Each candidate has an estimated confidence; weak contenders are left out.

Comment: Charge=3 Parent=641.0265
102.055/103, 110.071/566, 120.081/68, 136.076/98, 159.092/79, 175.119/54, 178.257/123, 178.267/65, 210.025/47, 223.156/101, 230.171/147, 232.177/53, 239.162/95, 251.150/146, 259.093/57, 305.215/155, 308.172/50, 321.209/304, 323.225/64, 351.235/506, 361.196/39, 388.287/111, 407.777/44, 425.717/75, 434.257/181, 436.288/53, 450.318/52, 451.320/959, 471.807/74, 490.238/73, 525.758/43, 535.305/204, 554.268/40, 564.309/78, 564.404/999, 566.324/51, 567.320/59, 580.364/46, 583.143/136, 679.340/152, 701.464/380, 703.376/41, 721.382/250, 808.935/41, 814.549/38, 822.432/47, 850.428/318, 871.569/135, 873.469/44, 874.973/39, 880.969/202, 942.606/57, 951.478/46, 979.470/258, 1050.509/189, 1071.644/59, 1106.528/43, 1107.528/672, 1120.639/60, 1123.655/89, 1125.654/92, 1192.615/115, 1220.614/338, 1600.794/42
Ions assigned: 451.32 y1+ +K[TMTpro], 564.40 y2+ +L, 701.46 y3+ +H, 351.24 y3++, 814.55 y4+ +L, 407.78 y4++, 871.57 y5+ +G, 436.29 y5++, 942.61 y6+ +A, 471.81 y6++, 1071.64 y7+ +E, 434.26 b1+ +[TMTpro]-E, 535.31 b2+ +T, 721.38 b3+ +W, 850.43 b4+ +E, 979.47 b5+ +E, 1050.51 b6+ +A, 1107.53 b7+ +G, 1220.61 b8+ +L, 679.34 b9++ +H, 703.38 b3-H2O+, 822.43 a4+, 951.48 a5+, 1192.62 a8+, 223.16 int LH-CO, 251.15 int LH, 259.09 int EE, 308.17 int GLH, 102.06 imm E, 110.07 imm H, 159.09 imm W, 305.22 intact tag
Proposed peptide: [TMTpro]-ETWEEAGLHLK[TMTpro]
Estimated confidence: 99%
PTMs: a TMTpro tag on the N-terminus and a TMTpro tag on K11; Elemental formula: C75[13C]14H139N17[15N]4O25; Precursor error: -1.3 ppm; Intensity explained: 74%; Bond coverage: 10 of 10; From protein: Nucleotide triphosphate diphosphatase NUDT15 (Nudt15, Q8BG93); Residues: 62-72; Protein's organism: Mus musculus; Precursor neutral mass: 1920.058 Da

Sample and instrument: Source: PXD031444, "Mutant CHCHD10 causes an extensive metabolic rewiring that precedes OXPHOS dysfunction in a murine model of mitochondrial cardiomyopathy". Biological source: Mus musculus. The protease here was trypsin. Which instrument and fragmentation? Orbitrap Fusion Lumos and HCD.